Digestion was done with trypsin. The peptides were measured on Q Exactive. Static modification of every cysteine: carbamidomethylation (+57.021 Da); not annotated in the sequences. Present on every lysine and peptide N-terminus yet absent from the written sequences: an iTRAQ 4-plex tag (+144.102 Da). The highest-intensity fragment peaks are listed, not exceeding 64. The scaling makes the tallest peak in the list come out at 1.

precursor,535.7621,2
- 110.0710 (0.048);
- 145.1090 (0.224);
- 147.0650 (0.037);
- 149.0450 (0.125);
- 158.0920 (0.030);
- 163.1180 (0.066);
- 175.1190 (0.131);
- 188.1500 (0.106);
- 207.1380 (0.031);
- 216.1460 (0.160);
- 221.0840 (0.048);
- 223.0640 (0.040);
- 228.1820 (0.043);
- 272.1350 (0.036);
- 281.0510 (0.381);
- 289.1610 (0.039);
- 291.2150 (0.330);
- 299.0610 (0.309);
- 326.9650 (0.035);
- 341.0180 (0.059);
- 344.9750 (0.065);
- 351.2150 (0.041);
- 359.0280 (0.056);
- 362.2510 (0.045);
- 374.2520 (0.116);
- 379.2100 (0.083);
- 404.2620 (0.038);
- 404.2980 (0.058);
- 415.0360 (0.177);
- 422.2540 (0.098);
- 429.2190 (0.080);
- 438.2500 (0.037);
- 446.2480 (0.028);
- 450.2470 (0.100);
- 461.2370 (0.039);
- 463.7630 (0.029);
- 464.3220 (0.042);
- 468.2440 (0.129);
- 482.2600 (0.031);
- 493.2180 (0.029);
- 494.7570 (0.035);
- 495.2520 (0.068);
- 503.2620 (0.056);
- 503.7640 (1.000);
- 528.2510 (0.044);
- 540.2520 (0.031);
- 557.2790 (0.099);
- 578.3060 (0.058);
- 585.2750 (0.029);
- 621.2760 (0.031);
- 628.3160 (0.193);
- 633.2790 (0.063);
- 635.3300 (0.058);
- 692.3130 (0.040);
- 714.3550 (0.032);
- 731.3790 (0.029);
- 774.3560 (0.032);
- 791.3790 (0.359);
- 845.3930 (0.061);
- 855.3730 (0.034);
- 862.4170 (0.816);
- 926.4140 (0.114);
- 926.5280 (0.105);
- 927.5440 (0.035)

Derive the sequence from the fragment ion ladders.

Precursor m/z 535.7621 at 2+ works out to 1069.510 Da neutral mass.

y series, reading in from the C-terminus, initial value water plus a proton (19.018):
y1 175.1190: +156.1012 = R
y2 289.1610: +114.0420 = N
y4 493.2180: +204.0570 = a mass that would fit G + M(+15.99)
y5 621.2760: +128.0580 = Q
y6 692.3130: +71.0370 = A
y7 855.3730: +163.0600 = Y
Final y -> MH+: 215.14 = A with the terminal +144.10

b series from the N-terminal end, starting value H+ (1.007):
b1 216.1460: +215.1387 = A with the terminal +144.10
b2 379.2100: +163.0640 = Y
b3 450.2470: +71.0370 = A
b4 578.3060: +128.0590 = Q
b5 635.3300: +57.0240 = G
Subtract the last b ion from the whole peptide (MH+, less water): 417.18 = an unassigned stretch

From b 635.3300, y 289.1610 and the neutral mass: 147.03 = M(+15.99)

For the matched peptide, AYAQGM(+15.99)NR, the calculated mass is 1069.510 Da.

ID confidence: near certain
Peak identities: cleaved tag = 145.1090, y1-NH3 = 158.0920, y1 = 175.1190, a1 = 188.1500, b1 = 216.1460, y2-NH3 = 272.1350, y2 = 289.1610, a2 = 351.2150, b2 = 379.2100, a3 = 422.2540, y4-CH4SO = 429.2190, b3 = 450.2470, y4 = 493.2180, p-CH4SO^2 = 503.7640, y5-CH4SO = 557.2790, b4 = 578.3060, y5 = 621.2760, y6-CH4SO = 628.3160, b5 = 635.3300, y6 = 692.3130, y7-CH4SO = 791.3790, y7 = 855.3730